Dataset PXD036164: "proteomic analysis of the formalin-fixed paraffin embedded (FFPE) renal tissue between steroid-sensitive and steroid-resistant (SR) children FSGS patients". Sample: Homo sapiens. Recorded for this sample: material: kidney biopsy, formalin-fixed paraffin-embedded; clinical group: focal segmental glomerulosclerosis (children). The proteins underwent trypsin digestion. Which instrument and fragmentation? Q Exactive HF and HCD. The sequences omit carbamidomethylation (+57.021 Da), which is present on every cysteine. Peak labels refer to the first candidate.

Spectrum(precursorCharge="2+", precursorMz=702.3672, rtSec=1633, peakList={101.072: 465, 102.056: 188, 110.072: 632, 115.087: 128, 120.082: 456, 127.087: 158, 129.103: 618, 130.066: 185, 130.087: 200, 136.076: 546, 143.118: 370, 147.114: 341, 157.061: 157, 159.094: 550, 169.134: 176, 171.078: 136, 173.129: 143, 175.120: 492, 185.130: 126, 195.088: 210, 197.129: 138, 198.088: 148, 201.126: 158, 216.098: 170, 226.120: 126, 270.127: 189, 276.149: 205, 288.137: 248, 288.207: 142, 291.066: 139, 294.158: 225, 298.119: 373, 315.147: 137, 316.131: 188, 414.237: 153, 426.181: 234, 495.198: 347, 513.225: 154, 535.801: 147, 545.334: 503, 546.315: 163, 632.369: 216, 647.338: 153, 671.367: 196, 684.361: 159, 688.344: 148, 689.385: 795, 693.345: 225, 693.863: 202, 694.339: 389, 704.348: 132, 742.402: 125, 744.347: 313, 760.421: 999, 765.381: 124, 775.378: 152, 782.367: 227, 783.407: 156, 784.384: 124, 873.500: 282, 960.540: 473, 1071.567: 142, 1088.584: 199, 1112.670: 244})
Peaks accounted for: 545.33 [y5], 632.37 [y6], 689.39 [y7], 760.42 [y8], 873.50 [y9], 960.54 [y10], 1088.58 [y11], 316.13 [b2], 671.37 [y7-H2O], 742.40 [y8-H2O], 1071.57 [y11-NH3], 535.80 [y11-H2O^2+], 298.12 [b2-H2O], 426.18 [b3-H2O], 102.06 [a1], 288.14 [a2], 693.35 [prec-H2O^2+], 198.09 [AGS-H2O internal], 216.10 [AGS internal], 414.24 [PSSK(+14.02) internal], 101.07 [Imm-Q], 159.09 [Imm-W]
Peptide call: EWQSLAGSPSSK(+14.02)L
Assignment confidence: probable, 85%
Alternatives: none close
Error: +7.5 ppm | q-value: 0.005 | From protein: Peroxisomal bifunctional enzyme (EHHADH, Q08426) | Residues: 711-723 | Protein's organism: Homo sapiens | Neutral mass: 1402.720 Da | Residues whose order the peaks leave open: E1-W2, P9-L13